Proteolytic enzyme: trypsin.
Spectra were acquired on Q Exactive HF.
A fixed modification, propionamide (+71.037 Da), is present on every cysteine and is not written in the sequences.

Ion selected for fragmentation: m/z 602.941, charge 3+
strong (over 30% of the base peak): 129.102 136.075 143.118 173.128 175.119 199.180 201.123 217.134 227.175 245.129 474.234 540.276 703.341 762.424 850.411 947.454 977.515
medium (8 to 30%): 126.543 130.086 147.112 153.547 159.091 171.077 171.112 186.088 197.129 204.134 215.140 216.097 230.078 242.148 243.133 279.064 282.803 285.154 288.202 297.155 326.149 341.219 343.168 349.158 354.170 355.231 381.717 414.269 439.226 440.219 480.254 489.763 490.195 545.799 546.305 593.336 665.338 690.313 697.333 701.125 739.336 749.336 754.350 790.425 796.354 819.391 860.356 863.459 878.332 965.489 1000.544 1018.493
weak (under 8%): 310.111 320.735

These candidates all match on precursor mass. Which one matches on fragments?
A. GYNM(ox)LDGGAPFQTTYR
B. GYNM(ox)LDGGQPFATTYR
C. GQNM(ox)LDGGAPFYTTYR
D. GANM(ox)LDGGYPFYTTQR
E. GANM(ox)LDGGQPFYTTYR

It's C: GQNM(ox)LDGGAPFYTTYR.

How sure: 0.99
Explained peaks: 703.341: y5 | 850.411: y6 | 947.454: y7 | 540.276: y4 | 474.234: y7^2+ | 175.119: y1 | 136.075: imm Y | 439.226: y3 | 860.356: b9 | 796.354: b9-64 | 186.088: b2 | 1018.493: y8 | 490.195: internal-NM(ox)LD | 754.350: y13^2+ | 230.078: internal-DGG | 343.168: y5-18^2+